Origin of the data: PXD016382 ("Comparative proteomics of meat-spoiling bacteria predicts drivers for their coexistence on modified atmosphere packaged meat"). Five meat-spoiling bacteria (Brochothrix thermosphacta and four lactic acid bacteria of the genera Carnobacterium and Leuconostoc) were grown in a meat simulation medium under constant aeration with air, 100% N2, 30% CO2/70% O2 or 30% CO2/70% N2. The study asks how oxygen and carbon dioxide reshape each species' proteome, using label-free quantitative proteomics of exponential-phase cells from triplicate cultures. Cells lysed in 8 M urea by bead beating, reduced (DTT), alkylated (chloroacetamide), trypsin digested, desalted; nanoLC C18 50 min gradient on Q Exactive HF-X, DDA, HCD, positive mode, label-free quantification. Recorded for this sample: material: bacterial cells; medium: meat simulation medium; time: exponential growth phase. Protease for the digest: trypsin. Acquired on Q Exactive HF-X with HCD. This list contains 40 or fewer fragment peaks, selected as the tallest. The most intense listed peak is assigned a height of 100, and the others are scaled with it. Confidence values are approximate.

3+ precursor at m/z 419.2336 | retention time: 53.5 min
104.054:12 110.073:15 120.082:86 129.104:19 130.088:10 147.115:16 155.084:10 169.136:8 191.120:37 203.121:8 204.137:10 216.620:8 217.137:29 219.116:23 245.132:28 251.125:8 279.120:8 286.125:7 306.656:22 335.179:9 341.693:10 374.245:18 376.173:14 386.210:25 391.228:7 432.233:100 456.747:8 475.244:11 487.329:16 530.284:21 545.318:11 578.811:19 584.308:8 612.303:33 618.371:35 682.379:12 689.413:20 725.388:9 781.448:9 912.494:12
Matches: {"VPFMVHIPGMK": "99%"}
Mods: none; Molecular formula: C59H94N14O12S2; Error: +13.7 ppm; Explained intensity: 75%; Backbone bonds with an ion: 9 of 10; Order not fixed by the main ion series: G9-M10
Peak annotations:
104.054: immonium M
110.073: immonium H
120.082: immonium F
129.104: y1-18
130.088: y1-17
147.115: y1
155.084: internal-PG
169.136: a2
216.620: y4^2
217.137: internal-PF-28
245.132: internal-PF
251.125: internal-FM-28
279.120: internal-FM
286.125: internal-PGM
335.179: y3
341.693: y6^2
376.173: internal-PFM
386.210: y10^3
391.228: y7^2
432.233: y4
456.747: y8^2
475.244: b4
530.284: y9^2
545.318: y5
578.811: y10^2
612.303: internal-PFMVH
682.379: y6
725.388: internal-PFMVHI
781.448: y7
912.494: y8